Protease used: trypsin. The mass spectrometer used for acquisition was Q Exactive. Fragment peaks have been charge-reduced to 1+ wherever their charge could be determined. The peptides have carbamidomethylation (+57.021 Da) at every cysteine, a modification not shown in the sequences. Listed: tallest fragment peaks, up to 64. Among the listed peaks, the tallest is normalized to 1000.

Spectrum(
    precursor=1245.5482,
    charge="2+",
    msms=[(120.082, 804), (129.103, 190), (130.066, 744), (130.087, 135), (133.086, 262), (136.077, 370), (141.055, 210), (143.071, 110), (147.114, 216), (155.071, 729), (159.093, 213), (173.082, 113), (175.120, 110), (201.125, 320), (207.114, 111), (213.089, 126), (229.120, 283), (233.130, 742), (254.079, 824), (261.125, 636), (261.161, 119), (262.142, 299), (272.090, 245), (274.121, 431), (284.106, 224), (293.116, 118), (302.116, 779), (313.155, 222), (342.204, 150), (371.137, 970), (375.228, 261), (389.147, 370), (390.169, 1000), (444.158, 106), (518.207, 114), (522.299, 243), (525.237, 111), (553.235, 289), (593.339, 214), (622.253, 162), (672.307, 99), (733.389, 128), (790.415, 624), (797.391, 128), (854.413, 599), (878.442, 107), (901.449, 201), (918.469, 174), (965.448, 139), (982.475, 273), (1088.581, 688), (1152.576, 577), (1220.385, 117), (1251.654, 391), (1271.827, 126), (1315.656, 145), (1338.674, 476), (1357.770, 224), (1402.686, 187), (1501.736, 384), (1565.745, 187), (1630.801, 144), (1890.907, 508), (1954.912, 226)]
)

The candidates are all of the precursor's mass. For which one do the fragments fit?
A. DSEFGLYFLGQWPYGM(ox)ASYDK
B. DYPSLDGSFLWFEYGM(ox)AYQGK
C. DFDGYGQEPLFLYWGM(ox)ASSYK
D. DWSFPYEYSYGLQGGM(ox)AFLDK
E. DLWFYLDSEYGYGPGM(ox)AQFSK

Final answer: D, DWSFPYEYSYGLQGGM(ox)AFLDK. For the b and y ions, the match counts are 3 for A, 1 for B, 2 for C, 15 for D and 2 for E.

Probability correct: 99%
Labelled peaks: 120.08 = F immonium | 129.10 = y1-H2O | 130.09 = y1-NH3 | 136.08 = Y immonium | 147.11 = y1 | 159.09 = W immonium | 262.14 = y2 | 274.12 = a2 | 284.11 = b2-H2O | 302.12 = b2 | 371.14 = b3-H2O | 375.23 = y3 | 389.15 = b3 | 390.17 = int PYE | 518.21 = b4-H2O | 522.30 = y4 | 553.24 = int PYEY | 593.34 = y5 | 790.42 = y8-CH4SO | 797.39 = y7 | 854.41 = y8 | 965.45 = y9-NH3 | 982.48 = y9 | 1088.58 = y11-CH4SO | 1152.58 = y11 | 1251.65 = y12-CH4SO | 1315.66 = y12 | 1338.67 = y13-CH4SO | 1402.69 = y13 | 1501.74 = y14-CH4SO | 1565.75 = y14 | 1890.91 = y17-CH4SO | 1954.91 = y17